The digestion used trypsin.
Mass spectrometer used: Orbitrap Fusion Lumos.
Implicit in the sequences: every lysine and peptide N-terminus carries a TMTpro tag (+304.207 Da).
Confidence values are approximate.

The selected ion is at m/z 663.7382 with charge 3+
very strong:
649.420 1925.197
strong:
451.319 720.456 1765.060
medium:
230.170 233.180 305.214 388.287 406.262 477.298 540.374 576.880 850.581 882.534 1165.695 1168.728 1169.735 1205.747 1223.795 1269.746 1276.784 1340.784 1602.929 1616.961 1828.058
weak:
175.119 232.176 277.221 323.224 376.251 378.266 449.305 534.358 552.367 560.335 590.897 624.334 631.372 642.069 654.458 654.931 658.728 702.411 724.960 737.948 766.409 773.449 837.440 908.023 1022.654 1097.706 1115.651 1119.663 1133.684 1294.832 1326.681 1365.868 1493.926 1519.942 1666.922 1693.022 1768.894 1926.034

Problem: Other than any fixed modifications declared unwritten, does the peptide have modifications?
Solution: Yes, this peptide carries oxidation on M3.

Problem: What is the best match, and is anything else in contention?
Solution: TAM(+15.99)AAAKAPTK
Match confidence: firm, 99%
Other candidates: nothing close

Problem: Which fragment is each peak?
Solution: 451.319 y1, 552.367 y2, 649.420 y3, 720.456 y4, 576.880 y5(2+), 1223.795 y6, 1294.832 y7, 1365.868 y8, 406.262 b1, 477.298 b2, 624.334 b3, 766.409 b5, 837.440 b6, 1269.746 b7, 1340.784 b8, 534.358 y2-18, 1519.942 y10-64, 560.335 b3-64, 631.372 b4-64, 702.411 b5-64, 773.449 b6-64, 1205.747 b7-64, 1276.784 b8-64, 378.266 a1, 449.305 a2, 305.214 whole tag

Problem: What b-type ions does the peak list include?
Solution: b1, b2, b3, b5, b6, b7 and b8.

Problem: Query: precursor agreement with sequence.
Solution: Compared with the calculated m/z (663.7376), the error amounts to +0.9 ppm.

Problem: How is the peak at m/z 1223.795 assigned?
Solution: mz=1223.795; ion=y6; description=the last 6 residues (AKAPTK), charge 1+